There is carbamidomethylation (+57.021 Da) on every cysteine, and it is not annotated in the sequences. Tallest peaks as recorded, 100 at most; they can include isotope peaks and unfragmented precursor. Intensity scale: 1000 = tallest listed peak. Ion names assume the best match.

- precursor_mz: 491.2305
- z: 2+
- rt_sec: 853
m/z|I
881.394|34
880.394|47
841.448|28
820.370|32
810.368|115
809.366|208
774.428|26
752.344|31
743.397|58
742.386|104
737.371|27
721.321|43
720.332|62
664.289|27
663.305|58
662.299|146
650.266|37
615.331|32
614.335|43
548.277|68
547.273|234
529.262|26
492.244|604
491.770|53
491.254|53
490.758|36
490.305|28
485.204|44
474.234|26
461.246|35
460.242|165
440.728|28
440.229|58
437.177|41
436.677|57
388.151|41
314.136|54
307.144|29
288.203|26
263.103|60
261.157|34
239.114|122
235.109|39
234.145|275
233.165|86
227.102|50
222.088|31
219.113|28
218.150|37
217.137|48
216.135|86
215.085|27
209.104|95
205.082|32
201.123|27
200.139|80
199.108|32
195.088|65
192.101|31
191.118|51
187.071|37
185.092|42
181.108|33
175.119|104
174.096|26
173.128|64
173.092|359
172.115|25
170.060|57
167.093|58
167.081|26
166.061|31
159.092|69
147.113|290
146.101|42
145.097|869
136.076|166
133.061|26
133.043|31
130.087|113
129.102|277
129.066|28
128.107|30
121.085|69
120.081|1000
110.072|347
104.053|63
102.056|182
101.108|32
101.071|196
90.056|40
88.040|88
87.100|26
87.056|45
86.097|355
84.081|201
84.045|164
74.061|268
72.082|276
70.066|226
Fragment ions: 120.081 (imm(F)); 145.097 (a2); 173.092 (b2); 147.113 (y1); 129.102 (y1-H2O); 234.145 (y2); 74.061 (a1); 547.273 (y5); 70.066 (imm(P)); 809.366 (y7); 84.081 (imm(K-NH3)); 102.056 (imm(E)); 460.242 (y4); 84.045 (imm(E-H2O)); 662.299 (y6); 810.368 (y7 13C); 130.087 (y1-NH3); 88.040 (imm(D)); 216.135 (y2-H2O); 121.085 (imm(F) 13C); 548.277 (y5 13C); 263.103 (int. FD); 663.305 (y6 13C); 314.136 (int. SPE); 191.118 (int. AF-CO); 227.102 (int. PE); 146.101 (a2 13C); 185.092 (int. SP); 235.109 (int. FD-CO); 461.246 (y4 13C); 199.108 (int. PE-CO); 101.108 (imm(K)); 219.113 (int. AF); 529.262 (y5-H2O); 167.081 (int. SP-H2O); 174.096 (b2 13C)
Proposed peptide: TAFDSPESK
How sure: 0.99
PTMs: none; Monoisotopic mass: 980.4451 Da; Precursor mass error: +1.4 ppm; Bonds covered: 6 of 8; Observed mass: 980.446 Da; Order not fixed by the main ion series: T1-A2, P6-E7

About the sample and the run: The sample was digested using trypsin. Fragmented by HCD.